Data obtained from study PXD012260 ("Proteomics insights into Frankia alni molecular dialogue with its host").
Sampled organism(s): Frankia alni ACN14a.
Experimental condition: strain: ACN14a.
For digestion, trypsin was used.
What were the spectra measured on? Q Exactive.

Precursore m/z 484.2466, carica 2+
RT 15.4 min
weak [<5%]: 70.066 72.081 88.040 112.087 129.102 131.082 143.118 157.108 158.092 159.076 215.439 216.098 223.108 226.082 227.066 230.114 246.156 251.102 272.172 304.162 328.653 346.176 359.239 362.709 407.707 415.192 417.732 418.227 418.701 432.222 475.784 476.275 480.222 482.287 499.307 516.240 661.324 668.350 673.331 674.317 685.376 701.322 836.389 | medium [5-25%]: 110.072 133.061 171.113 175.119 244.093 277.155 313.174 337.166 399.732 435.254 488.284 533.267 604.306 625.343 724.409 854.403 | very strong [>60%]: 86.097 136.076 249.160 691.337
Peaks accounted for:
mz,ion
175.119,y1 +R
304.162,y2 +E
432.222,y3 +Q
533.267,y4 +T
604.306,y5 +A
691.337,y6 +S
346.176,y6^2
854.403,y7 +Y
277.155,b2 +LY
157.108,y1-H2O
158.092,y1-NH3
415.192,y3-NH3
516.240,y4-NH3
673.331,y6-H2O
674.317,y6-NH3
337.166,y6-H2O^2
836.389,y7-H2O
418.701,y7-H2O^2
249.160,a2
131.082,int(SA-CO)
159.076,int(SA)
223.108,int(YS-CO)
230.114,int(TQ)
251.102,int(YS)
86.097,imm L/I
112.087,imm R-NH3
136.076,imm Y
Best candidate: LYSATQER (almost certain)
Mods: none
Molecular formula: C41H66N12O15
Error: +1.6 ppm
Share of listed intensity explained: 73%
Bond coverage: 7 of 7
Taxon: Frankia alni
Residues whose order the peaks leave open: none